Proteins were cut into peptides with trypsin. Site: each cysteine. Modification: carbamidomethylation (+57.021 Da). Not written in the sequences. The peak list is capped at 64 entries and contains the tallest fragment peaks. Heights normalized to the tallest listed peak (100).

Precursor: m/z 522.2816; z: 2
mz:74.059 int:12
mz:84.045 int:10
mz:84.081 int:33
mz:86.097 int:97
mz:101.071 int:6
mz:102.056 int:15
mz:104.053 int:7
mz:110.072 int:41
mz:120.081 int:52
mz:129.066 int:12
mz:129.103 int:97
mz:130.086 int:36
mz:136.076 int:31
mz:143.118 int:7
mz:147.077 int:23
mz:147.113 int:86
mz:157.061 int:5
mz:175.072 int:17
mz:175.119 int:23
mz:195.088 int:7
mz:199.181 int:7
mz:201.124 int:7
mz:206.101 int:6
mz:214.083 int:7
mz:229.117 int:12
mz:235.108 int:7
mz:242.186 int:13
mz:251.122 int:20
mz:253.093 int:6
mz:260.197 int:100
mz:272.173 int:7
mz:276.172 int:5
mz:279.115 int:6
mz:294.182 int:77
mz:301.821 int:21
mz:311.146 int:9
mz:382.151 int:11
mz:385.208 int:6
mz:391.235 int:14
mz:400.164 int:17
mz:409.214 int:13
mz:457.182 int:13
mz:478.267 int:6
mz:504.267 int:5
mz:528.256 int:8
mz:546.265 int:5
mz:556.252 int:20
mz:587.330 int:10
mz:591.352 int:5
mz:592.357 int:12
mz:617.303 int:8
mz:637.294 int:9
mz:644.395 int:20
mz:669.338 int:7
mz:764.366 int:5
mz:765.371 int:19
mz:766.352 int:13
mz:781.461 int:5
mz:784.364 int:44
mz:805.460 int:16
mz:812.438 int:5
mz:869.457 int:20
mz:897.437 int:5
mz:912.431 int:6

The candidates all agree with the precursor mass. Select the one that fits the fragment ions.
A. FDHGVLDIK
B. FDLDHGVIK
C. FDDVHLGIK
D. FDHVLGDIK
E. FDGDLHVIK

FDHGVLDIK, listed as A.

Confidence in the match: very high, 99%
Matched peaks: 260.197 is y2, 86.097 is imm. L/I, 129.103 is y1-H2O, 147.113 is y1, 120.081 is imm. F, 784.364 is b7, 110.072 is imm. H, 130.086 is y1-NH3, 84.081 is imm. K-NH3, 644.395 is y6, 556.252 is b5, 869.457 is a8, 400.164 is b3, 391.235 is y7²⁺, 766.352 is b7-H2O, 457.182 is b4, 242.186 is y2-H2O, 229.117 is LD internal, 382.151 is b3-H2O, 528.256 is a5, 235.108 is a2, 669.338 is b6, 195.088 is HG internal, 201.124 is LD-CO internal, 385.208 is GVLD internal, 253.093 is DH internal, 781.461 is y7, 897.437 is b8